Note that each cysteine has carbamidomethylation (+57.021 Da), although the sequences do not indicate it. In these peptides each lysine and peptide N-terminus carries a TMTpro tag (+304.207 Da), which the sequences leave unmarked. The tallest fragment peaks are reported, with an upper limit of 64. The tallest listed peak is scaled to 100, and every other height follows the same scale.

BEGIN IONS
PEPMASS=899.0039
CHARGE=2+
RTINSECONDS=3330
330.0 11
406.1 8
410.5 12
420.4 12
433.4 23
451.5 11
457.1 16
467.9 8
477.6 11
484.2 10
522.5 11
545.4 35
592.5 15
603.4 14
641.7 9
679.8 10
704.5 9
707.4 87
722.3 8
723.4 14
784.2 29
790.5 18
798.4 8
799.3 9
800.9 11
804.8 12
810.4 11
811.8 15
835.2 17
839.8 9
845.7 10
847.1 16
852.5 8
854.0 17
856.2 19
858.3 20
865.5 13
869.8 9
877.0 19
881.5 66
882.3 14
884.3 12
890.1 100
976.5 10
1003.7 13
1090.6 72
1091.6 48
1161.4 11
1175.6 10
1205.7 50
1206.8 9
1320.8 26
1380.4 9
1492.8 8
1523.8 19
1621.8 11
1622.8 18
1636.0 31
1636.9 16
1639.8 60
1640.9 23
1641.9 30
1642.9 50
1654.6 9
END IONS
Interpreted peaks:
484.2,y4
1003.7,y6
1090.6,y7
1205.7,y8
603.4,y8^2
1320.8,y9
707.4,b4
881.5,b6
1523.8,b9
1622.8,b10
890.1,precursor-H2O^2
882.3,b6+i
1091.6,y7+i
1206.8,y8+i
Proposed peptide: GDDDSSKPIVR
Match confidence: almost certain
Elemental formula: C64[13C]14H131N17[15N]4O26; Calculated mass: 1795.9925 Da; Precursor mass error: +0.4 ppm; Cleavages seen: 8 of 10; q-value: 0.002; Taxon: Homo sapiens; Order not fixed by the main ion series: G1-D2, P8-I9

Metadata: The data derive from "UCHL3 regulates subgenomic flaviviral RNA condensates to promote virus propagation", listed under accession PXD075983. The sample under study is from Homo sapiens. Recorded for this sample: strain: HEK293; material: streptavidin pulldown of cell lysate; extract: biotinylated proteins (BASU proximity labelling, streptavidin enrichment); mixed conditions: ZIKV sfRNA-BoxB or control RNA motif, Zika virus or mock infection. The protease used was trypsin. Recorded with CID fragmentation (instrument: Q Exactive HF). Low-resolution MS/MS; allow 0.5 m/z on fragment masses.